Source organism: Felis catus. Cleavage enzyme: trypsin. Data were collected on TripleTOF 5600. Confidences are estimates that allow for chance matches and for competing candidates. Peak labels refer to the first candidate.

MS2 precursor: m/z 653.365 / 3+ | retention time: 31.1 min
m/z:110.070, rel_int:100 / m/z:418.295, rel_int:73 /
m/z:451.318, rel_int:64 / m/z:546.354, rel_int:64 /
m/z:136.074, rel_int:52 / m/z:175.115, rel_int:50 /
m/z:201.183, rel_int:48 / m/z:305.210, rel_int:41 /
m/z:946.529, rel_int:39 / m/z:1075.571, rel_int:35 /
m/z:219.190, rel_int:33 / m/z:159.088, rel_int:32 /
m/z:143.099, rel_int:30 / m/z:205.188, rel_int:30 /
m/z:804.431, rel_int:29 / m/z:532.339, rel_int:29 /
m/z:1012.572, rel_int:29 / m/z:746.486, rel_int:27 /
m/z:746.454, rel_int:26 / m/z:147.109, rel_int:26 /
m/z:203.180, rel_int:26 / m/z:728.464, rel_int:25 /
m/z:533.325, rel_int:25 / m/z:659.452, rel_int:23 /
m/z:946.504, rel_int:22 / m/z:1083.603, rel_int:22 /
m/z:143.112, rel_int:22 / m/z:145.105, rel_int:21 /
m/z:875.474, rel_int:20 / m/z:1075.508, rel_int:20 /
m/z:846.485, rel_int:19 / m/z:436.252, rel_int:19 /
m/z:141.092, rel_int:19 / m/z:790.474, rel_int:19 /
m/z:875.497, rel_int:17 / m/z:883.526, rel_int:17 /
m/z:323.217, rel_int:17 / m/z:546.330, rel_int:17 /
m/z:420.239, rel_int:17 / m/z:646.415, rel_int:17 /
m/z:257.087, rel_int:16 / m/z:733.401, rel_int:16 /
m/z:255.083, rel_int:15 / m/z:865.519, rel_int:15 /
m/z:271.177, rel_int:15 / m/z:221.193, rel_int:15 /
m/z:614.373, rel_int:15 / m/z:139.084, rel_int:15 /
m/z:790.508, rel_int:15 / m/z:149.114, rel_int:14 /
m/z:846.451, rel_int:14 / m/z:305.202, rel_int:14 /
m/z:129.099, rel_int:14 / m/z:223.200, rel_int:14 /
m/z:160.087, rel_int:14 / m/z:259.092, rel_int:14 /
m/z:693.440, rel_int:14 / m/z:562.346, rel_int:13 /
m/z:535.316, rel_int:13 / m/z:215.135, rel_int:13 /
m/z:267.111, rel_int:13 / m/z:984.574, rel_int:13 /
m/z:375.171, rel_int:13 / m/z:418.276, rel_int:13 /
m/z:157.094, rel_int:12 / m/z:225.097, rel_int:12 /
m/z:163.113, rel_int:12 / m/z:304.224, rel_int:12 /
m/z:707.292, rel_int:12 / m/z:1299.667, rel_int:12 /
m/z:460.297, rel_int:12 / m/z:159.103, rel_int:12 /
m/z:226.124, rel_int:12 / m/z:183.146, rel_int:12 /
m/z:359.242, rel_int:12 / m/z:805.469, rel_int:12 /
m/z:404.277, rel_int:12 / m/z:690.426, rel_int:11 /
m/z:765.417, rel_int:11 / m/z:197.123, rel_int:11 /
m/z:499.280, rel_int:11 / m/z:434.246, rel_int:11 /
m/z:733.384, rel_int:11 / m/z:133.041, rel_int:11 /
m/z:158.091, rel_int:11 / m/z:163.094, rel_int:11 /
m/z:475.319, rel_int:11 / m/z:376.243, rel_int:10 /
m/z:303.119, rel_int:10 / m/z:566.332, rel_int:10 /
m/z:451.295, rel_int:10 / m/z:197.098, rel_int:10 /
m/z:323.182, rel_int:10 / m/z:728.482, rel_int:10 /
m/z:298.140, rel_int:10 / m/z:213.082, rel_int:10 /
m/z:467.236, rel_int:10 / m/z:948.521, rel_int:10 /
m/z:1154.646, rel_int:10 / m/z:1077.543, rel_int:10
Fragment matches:
* 359.242 = y3
* 733.401 = y6
* 804.431 = y7
* 875.474 = y8
* 946.504 = y9
* 1075.571 = y10
* 1299.667 = y12
* 418.295 = b1
* 546.354 = b2
* 659.452 = b3
* 746.486 = b4
* 883.526 = b5
* 1012.572 = b6
* 1083.603 = b7
* 1154.646 = b8
* 158.091 = y1-NH3
* 271.177 = y2-NH3
* 728.464 = b4-H2O
* 865.519 = b5-H2O
* 984.574 = a6
* 375.171 = internal C(cam)IT
* 110.070 = immonium H
* 305.210 = cleaved tag
Proposed peptide: (itraq8)-LQISHEAAAC(cam)ITALR, 0.99
Chemical formula: C77[13C]7H144N25[15N]O25S
From protein: RNA helicase (DHX9, A0ABI7WE28)
Measured neutral mass: 1957.073 Da